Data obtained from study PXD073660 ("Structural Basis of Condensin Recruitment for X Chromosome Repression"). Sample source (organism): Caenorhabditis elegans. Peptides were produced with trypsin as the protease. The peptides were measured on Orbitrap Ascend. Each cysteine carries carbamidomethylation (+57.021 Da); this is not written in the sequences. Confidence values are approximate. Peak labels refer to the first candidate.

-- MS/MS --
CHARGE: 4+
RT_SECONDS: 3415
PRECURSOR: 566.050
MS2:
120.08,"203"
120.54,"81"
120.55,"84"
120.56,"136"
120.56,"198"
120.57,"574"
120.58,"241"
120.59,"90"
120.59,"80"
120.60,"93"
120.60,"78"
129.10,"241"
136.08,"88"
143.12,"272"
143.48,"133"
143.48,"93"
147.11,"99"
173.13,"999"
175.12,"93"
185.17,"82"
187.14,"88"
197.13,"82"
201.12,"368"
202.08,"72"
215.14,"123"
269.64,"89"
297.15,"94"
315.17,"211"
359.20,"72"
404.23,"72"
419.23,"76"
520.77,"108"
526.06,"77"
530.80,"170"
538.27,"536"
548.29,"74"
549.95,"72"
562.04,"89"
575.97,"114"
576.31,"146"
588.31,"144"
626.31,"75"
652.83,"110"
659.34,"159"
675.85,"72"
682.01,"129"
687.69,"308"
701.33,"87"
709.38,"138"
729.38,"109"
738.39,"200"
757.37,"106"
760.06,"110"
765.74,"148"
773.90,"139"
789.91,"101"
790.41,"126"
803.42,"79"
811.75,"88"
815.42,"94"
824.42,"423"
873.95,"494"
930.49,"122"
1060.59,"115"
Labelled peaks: 147.11: y1 +K, 548.29: y4 +WQS, 1060.59: y8, 530.80: y8++, 588.31: y9++ +N(deam), 652.83: y10++ +E, 709.38: y11++ +L, 773.90: y12++ +E, 824.42: y13++ +T, 549.95: y13+++, 873.95: y14++ +V, 930.49: y15++ +I, 687.69: y17+++ +NS, 201.12: b2 +SL, 315.17: b3 +N, 129.10: y1-H2O, 815.42: y13-H2O++, 297.15: b3-H2O, 173.13: a2, 202.08: internal NS
First choice: SLNSIVTELEN(deam)KRIDWQSK - 99%
Modifications: deamidation on N11
Elemental formula: C98H161N27O34
Share of listed intensity explained: 43%
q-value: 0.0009
From protein: Chromosome condensation protein dpy-27 (dpy-27, P48996)
Organism: Caenorhabditis elegans
Neutral mass: 2260.171 Da